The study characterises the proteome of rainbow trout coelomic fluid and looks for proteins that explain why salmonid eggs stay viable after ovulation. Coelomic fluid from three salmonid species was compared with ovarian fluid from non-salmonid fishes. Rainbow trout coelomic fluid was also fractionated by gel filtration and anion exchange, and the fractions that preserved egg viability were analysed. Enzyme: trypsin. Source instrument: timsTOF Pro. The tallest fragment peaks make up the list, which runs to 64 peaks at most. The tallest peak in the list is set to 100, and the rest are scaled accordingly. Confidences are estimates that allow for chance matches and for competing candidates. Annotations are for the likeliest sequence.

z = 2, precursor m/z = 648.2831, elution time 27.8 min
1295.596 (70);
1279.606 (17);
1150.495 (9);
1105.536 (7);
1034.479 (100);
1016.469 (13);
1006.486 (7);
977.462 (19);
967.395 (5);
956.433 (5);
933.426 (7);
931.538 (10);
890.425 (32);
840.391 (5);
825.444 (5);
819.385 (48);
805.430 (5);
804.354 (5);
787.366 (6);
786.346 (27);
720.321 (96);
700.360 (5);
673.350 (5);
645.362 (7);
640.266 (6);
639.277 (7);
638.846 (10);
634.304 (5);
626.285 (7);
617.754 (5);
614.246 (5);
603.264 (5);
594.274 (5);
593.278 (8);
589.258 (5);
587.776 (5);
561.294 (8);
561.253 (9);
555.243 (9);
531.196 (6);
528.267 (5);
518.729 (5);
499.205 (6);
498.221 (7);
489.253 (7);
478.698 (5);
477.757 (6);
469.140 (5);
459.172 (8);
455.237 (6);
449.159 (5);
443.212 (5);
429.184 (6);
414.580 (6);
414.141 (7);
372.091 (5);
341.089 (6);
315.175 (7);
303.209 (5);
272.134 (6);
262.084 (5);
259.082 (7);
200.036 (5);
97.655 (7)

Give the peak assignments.
489.253 = y4 | 720.321 = y6 +C[Carbamidomethyl]A | 819.385 = y7 +V | 890.425 = y8 +A | 977.462 = y9 +S | 1034.479 = y10 +G | 262.084 = b2 +TC[Carbamidomethyl] | 1016.469 = y10-H2O | 639.277 = precursor-H2O++

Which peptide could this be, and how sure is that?
TC[Carbamidomethyl]GSAVC[Carbamidomethyl]AWGAR
Probability correct: 0.99
Not ruled out: none

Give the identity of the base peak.
m/z 1034.479 represents y10, namely the last 10 residues (GSAVCAWGAR), charge 1+.

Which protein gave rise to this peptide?
Agrin (A0A8C7TD16, Oncorhynchus mykiss), residues 598 to 609 (other genes whose proteins hold it: 10).